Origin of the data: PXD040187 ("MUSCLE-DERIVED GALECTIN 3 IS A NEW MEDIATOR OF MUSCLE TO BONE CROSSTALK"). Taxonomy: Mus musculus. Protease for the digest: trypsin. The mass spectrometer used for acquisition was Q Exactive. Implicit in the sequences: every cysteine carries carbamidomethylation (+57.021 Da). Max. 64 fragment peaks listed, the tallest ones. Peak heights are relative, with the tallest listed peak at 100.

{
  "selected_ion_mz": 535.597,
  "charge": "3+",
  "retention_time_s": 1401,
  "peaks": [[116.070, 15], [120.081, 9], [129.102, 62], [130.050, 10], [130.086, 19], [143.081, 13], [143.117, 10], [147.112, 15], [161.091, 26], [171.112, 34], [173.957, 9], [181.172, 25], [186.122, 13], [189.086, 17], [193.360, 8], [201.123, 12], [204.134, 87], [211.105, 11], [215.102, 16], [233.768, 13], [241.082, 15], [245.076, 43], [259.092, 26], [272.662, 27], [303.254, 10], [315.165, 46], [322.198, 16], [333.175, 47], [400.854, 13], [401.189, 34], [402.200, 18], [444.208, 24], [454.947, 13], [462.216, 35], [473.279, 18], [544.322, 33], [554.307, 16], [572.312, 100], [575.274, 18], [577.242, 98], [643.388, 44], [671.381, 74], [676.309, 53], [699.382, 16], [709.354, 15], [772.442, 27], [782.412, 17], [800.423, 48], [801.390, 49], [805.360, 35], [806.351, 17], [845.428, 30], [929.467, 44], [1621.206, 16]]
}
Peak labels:
- 572.312: b6+
- 577.242: y5+
- 204.134: y2+
- 671.381: b7+
- 129.102: y1-H2O+
- 676.309: y6+
- 800.423: b8+
- 333.175: y3+
- 315.165: y3-H2O+
- 929.467: b9+
- 643.388: a7+
- 245.076: int. DE
- 805.360: y7+
- 462.216: y4+
- 171.112: int. VA
- 544.322: a6+
- 161.091: a2+
- 259.092: int. EE
- 444.208: y4-H2O+
- 130.086: y1-NH3+
- 782.412: b8-H2O+
- 189.086: b2+
- 215.102: int. VD
- 554.307: b6-H2O+
- 241.082: int. EE-H2O
- 147.112: y1+
- 186.122: y2-H2O+
- 143.117: int. VA-CO
First choice: TSGRVAVEEVDEEGK [high, 99%]
Mods: none
Calculated monoisotopic mass: 1603.7689 Da
Bonds covered: 10 of 14
Organism: Mus musculus
Observed mass: 1603.769 Da
Residues the ladder does not order: T1-S2, G3-A6